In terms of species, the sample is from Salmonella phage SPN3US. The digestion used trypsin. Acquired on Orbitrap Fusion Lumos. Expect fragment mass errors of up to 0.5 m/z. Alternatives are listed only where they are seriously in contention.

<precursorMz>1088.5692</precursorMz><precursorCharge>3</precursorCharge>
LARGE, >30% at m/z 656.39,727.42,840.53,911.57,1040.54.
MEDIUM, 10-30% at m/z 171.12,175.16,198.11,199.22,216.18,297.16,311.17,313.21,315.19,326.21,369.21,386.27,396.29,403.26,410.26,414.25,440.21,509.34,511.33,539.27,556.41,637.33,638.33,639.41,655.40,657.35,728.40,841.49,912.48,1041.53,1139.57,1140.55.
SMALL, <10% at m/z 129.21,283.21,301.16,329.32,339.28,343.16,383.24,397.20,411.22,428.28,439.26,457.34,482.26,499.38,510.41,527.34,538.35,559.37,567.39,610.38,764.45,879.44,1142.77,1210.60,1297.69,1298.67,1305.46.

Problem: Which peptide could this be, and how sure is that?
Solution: VVNTLGAPIDGKGPVDNDGFSAVEAIAPGVIDR
P(correct): 99%

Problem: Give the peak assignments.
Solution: 171.12 = a2, 175.16 = y1, 199.22 = b2, 313.21 = b3, 386.27 = y3-NH3 or a4, 396.29 = b4-H2O, 403.26 = y3, 414.25 = b4, 499.38 = a5, 509.34 = b5-H2O, 510.41 = b5-H2O isotope, 527.34 = b5, 556.41 = a6, 559.37 = y5, 567.39 = b6-NH3, 637.33 = b7-H2O, 638.33 = b7-NH3 or y6-H2O, 655.40 = b7, 656.39 = y6, 657.35 = y6 isotope, 727.42 = y7, 728.40 = y7 isotope, 840.53 = y8, 841.49 = y8 isotope, 911.57 = y9, 912.48 = y9 isotope, 1040.54 = y10, 1041.53 = y10 isotope, 1139.57 = y11, 1140.55 = y11 isotope, 1142.77 = y23²⁺, 1210.60 = y12, 1297.69 = y13, 1298.67 = y13 isotope, 1305.46 = y26²⁺

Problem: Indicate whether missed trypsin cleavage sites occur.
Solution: 1 skipped, after K12.